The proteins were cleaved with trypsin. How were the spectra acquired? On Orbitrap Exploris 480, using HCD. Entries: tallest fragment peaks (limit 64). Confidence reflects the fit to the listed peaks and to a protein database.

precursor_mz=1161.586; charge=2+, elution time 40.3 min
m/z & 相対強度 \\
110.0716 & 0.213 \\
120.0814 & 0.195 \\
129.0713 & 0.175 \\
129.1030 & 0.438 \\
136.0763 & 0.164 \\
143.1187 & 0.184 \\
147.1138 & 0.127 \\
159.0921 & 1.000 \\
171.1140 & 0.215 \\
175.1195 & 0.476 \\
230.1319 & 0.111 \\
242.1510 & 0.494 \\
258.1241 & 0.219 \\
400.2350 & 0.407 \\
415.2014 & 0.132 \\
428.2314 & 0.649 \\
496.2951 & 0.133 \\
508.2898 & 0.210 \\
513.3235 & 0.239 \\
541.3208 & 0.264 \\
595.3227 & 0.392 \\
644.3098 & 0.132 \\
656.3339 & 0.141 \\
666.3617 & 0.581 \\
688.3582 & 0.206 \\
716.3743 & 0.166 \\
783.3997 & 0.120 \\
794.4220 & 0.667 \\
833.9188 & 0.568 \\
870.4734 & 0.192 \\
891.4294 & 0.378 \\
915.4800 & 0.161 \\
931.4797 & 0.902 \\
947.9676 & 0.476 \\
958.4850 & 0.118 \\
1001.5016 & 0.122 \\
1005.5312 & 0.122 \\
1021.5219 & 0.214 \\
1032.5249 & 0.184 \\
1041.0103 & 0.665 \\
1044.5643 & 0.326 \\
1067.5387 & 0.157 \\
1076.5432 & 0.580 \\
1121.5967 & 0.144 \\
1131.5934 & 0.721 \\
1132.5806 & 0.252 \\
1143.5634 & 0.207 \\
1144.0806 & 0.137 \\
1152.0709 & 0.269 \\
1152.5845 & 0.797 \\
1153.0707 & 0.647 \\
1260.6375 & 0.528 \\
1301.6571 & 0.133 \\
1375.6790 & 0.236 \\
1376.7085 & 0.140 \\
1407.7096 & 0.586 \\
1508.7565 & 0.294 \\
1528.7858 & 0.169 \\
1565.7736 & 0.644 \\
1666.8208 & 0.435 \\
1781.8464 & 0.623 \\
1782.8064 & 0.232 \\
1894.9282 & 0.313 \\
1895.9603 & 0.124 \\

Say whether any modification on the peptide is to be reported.
None to report.

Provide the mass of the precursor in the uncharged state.
That works out to 2321.157 Da: (m/z − 1.00728) × 2.

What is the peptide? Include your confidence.
GIAWLDTGTFESLHQASSFVR
Probability: 0.99

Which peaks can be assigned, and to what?
* 110.0716 = imm(H)
* 120.0814 = imm(F)
* 143.1187 = a(2)
* 159.0921 = imm(W)
* 171.1140 = b(2)
* 175.1195 = y(1)
* 230.1319 = internal AW-CO
* 242.1510 = b(3)
* 258.1241 = internal AW
* 400.2350 = a(4)
* 415.2014 = internal WLD
* 428.2314 = b(4)
* 508.2898 = y(4)
* 513.3235 = a(5)
* 541.3208 = b(5)
* 595.3227 = y(5)
* 656.3339 = b(6)
* 666.3617 = y(6)
* 783.3997 = y(14)++
* 794.4220 = y(7)
* 833.9188 = y(15)++
* 891.4294 = y(16)++
* 931.4797 = y(8)
* 947.9676 = y(17)++
* 1041.0103 = y(18)++
* 1044.5643 = y(9)
* 1067.5387 = y(19)-H2O++
* 1076.5432 = y(19)++
* 1131.5934 = y(10)
* 1152.5845 = precursor-H2O++
* 1153.0707 = precursor-NH3++
* 1260.6375 = y(11)
* 1407.7096 = y(12)
* 1508.7565 = y(13)
* 1565.7736 = y(14)
* 1666.8208 = y(15)
* 1781.8464 = y(16)
* 1894.9282 = y(17)

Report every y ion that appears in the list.
y1, y4, y5, y6, y7, y8, y9, y10, y11, y12, y13, y14, y15, y16, y17, y18 and y19.

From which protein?
Glucose-1-phosphate thymidylyltransferase (rfbA, Q72DK4, Nitratidesulfovibrio vulgaris), residues 218 to 238.